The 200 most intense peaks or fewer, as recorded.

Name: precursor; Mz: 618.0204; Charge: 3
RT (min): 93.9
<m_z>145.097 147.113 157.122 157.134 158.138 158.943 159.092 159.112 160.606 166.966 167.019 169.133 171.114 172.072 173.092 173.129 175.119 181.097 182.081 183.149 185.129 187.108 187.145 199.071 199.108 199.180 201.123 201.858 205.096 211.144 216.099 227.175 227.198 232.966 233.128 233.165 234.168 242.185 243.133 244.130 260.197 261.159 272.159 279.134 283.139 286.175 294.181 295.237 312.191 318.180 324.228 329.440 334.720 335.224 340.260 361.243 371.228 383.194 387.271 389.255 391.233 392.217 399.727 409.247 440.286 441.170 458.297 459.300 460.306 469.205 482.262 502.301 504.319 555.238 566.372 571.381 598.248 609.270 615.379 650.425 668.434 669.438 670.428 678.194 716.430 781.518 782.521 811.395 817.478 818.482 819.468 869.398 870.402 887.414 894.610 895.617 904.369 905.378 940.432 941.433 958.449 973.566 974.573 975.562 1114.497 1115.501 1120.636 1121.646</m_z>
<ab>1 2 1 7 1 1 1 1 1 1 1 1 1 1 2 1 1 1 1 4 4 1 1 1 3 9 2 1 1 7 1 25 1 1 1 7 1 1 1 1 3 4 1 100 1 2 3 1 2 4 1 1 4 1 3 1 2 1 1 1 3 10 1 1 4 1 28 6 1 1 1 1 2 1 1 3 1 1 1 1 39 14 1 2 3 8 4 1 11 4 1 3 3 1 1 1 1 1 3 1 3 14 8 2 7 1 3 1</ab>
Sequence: ALESVNGESAIIPLPTIK
Assignment confidence: almost certain, 99%
Other candidates: none close
Molecular formula: C83H142N20O27
Error: +2.2 ppm
Cleavages seen: 10 of 17
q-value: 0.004
Protein match: Eukaryotic translation initiation factor 2-alpha kinase 3 (Eif2ak3, Q9Z1Z1)
Location: 405-422
Species: Rattus norvegicus
Precursor neutral mass: 1851.039 Da
Interpreted peaks:
  147.113 y1
  157.134 a2
  158.138 a2 isotope
  185.129 b2
  242.185 y2-H2O
  260.197 y2
  272.159 internal-SAI
  286.175 a3
  294.181 internal-LPT-H2O
  312.191 internal-LPT
  324.228 internal-IIP
  334.720 y6 2+
  335.224 y6 2+ isotope
  361.243 y3
  383.194 b4-H2O
  409.247 internal-PLPT
  440.286 y4-H2O
  458.297 y4
  459.300 y4 isotope
  460.306 y4 2nd isotope
  482.262 b5-H2O
  571.381 y5
  650.425 y6-H2O
  668.434 y6
  669.438 y6 isotope
  781.518 y7
  782.521 y7 isotope
  869.398 b9-H2O
  870.402 b9-H2O isotope
  887.414 b9
  894.610 y8
  895.617 y8 isotope
  940.432 b10-H2O
  941.433 b10-H2O isotope
  958.449 b10

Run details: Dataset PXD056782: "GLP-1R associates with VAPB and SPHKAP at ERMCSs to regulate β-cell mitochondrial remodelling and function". The analysed material came from Rattus norvegicus. Enzyme used for proteolysis: trypsin. Measured on Q Exactive (HCD).